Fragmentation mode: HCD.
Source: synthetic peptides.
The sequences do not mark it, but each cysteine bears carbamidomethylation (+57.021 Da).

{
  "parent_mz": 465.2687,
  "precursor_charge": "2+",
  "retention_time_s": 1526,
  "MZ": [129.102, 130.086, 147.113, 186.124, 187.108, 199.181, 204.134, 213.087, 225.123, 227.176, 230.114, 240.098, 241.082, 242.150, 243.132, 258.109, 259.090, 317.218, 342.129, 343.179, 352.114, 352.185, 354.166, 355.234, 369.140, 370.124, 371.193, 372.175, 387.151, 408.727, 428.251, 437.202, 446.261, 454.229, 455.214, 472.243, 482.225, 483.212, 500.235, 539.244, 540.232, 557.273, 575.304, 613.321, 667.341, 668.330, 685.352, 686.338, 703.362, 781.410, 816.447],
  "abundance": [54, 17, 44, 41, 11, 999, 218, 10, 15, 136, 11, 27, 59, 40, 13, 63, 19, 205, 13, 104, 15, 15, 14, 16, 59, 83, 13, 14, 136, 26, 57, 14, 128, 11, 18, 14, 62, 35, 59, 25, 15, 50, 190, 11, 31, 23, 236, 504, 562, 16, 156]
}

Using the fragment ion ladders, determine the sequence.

Precursor m/z = 465.2687, charge = 2+, neutral mass = 928.523 Da.

y ladder as read from the C-terminus, with water plus a proton (19.018) as the base:
y1 147.113: +128.095 = K
y2 204.134: +57.021 = G
y3 317.218: +113.084 = L/I
y4 446.261: +129.043 = E
y5 575.304: +129.043 = E
y6 703.362: +128.058 = Q
y7 816.447: +113.085 = L/I
Between the last y ion and the whole peptide (MH+): 113.08 = L/I

From the N-terminus, the b series, with one proton (1.007) as its origin:
b2 227.176: +226.169 = a gap consistent with L/I + L/I
b3 355.234: +128.058 = Q
b5 613.321: +258.087 = a gap consistent with E + E
Taking water and the last b ion from MH+ leaves 298.20 = a stretch of undetermined residues

Peptide: LIQEELGK | calculated mass: 928.523 Da. The steps do not tell L from I, so the letters chosen there are not shown by the ladders.

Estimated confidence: 0.99
Identified fragments: 129.102: y1-H2O, 130.086: y1-NH3, 147.113: y1, 186.124: y2-H2O, 187.108: y2-NH3, 199.181: a2, 204.134: y2, 225.123: internal EL-H2O, 227.176: b2, 230.114: internal QE-CO, 240.098: internal QE-H2O, 241.082: internal EE-H2O, 242.150: internal IQ, 243.132: internal EL, 258.109: internal QE, 259.090: internal EE, 317.218: y3, 343.179: y6-H2O++, 352.185: y6++, 354.166: internal EEL-H2O, 355.234: b3, 369.140: internal QEE-H2O, 371.193: internal IQE, 372.175: internal EEL, 387.151: internal QEE, 408.727: y7++, 428.251: y4-H2O, 446.261: y4, 500.235: internal IQEE, 575.304: y5, 613.321: b5, 685.352: y6-H2O, 686.338: y6-NH3, 703.362: y6, 816.447: y7